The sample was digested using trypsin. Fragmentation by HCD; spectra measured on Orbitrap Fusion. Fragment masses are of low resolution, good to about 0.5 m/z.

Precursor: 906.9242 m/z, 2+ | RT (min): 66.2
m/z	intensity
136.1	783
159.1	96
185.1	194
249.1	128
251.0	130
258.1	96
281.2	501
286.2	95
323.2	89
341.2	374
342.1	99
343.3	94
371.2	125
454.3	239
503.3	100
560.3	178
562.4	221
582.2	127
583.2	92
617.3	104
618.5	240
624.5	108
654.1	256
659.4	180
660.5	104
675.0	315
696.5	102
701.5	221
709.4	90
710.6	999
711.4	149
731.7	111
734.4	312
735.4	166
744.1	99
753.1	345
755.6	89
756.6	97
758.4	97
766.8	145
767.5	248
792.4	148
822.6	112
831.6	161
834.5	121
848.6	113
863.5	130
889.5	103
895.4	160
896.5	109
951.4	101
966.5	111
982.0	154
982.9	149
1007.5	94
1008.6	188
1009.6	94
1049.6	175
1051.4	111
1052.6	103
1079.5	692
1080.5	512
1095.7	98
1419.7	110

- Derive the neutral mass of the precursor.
  From (m/z − 1.00728) × 2 we get 1811.834 Da.

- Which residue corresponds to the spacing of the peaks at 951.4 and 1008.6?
  The interval measures 57.2 and matches glycine (G), residue mass 57.0.

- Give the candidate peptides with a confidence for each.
  LAGEGEAGEHGAPAGDLYV - almost certain, 99%

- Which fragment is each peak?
  136.1 [immonium Y], 185.1 [b2+], 281.2 [y2+], 371.2 [b4+], 624.5 [b14++], 710.6 [b16++], 734.4 [y7+], 735.4 [y7+ isotope], 766.8 [b17++], 848.6 [b18++], 951.4 [b10+], 1008.6 [b11+], 1009.6 [b11+ isotope], 1051.4 [a12+], 1079.5 [b12+], 1080.5 [b12+ isotope], 1419.7 [b16+]

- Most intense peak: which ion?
  The m/z 710.6 peak is b16++, meaning the first 16 residues (LAGEGEAGEHGAPAGD), charge 2+.

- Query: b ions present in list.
  b2, b4, b10, b11, b12, b14, b16, b17 and b18.

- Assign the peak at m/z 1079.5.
  Ion b12+ is the peak at m/z 1079.5: the first 12 residues (LAGEGEAGEHGA), charge 1+.

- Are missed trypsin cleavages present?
  No, none.